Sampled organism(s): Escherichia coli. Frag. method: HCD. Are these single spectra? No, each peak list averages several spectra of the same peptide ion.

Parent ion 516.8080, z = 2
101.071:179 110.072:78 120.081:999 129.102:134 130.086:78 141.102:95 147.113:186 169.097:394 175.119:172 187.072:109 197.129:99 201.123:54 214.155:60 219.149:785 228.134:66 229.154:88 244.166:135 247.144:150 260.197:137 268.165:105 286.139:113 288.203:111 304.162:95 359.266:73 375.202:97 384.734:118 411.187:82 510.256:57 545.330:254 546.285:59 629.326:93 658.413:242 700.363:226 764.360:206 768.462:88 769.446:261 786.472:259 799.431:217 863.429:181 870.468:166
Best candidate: FVQIGEVIK (almost certain, 99%)
Mods: none
Elemental formula: C49H81N11O13
Calculated monoisotopic mass: 1031.6015 Da
Taxon: Escherichia coli
Order not fixed by the main ion series: F1-V2, I4-E6
Ion assignments: Q immonium at 101.071 | F immonium at 120.081 | y1-H2O at 129.102 | y1-NH3 at 130.086 | y1 at 147.113 | int GE at 187.072 | a2 at 219.149 | int VQ at 228.134 | b2 at 247.144 | y2 at 260.197 | int GEV at 286.139 | y3 at 359.266 | b3 at 375.202 | y7-H2O 2+ at 384.734 | y6 at 658.413 | y7-H2O at 768.462 | y7-NH3 at 769.446 | y7 at 786.472